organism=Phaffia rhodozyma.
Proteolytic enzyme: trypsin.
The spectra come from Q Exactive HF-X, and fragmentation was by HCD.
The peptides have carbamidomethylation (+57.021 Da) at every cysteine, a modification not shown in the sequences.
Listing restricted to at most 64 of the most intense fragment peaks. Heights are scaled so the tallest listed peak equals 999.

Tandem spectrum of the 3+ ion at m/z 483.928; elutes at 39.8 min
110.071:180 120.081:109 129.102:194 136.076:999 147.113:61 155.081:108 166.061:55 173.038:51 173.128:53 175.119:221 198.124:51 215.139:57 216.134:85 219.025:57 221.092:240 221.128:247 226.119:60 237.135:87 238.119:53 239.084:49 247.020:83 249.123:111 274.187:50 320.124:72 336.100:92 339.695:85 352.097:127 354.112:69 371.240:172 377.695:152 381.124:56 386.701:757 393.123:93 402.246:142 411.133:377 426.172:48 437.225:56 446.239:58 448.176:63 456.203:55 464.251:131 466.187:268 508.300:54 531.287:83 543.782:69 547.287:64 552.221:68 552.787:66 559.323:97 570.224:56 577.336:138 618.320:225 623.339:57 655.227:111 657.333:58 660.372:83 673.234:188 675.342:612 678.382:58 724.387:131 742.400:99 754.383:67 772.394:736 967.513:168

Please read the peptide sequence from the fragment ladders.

Converting the precursor at m/z 483.928 (3+) to neutral mass gives 1448.762 Da.

y series, read from the C-terminus, starting from water plus a proton (19.018):
y1 175.119: +156.101 = R
y2 274.187: +99.068 = V
y3 402.246: +128.059 = Q
y4 531.287: +129.041 = E
y5 618.320: +87.033 = S
y6 675.342: +57.022 = G
y7 772.394: +97.052 = P
Interval from the last y ion to the full peptide (MH+): 677.38 = a stretch of undetermined residues

b series (read from the N-terminus; start 1.007, a proton):
b2 216.134: +215.127 = maybe K + S; order not shown
b4 464.251: +248.117 = maybe F + T; order not shown
b5 577.336: +113.085 = L/I
b6 678.382: +101.046 = T

So far the sequence reads {215.127}{248.117}LTPGSEQVR, with masses in place of the unread parts. Each L may be isoleucine.

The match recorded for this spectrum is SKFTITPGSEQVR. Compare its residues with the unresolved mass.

SK accounts for the 215.127 gap (calc. 215.127).
FT accounts for the 248.117 gap (calc. 248.116).
The peptide's calculated mass is 1448.762 Da.

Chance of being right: 99%
Marked peaks: 120.081 imm(F), 155.081 int. PG, 175.119 y1, 198.124 b2-18, 215.139 int. TI, 216.134 b2, 221.128 int. FT-28, 249.123 int. FT, 274.187 y2, 339.695 b6^2+, 377.695 y7-18^2+, 386.701 y7^2+, 402.246 y3, 437.225 y8^2+, 446.239 b4-18, 464.251 b4, 531.287 y4, 559.323 b5-18, 577.336 b5, 618.320 y5, 657.333 y6-18, 660.372 b6-18, 675.342 y6, 678.382 b6, 754.383 y7-18, 772.394 y7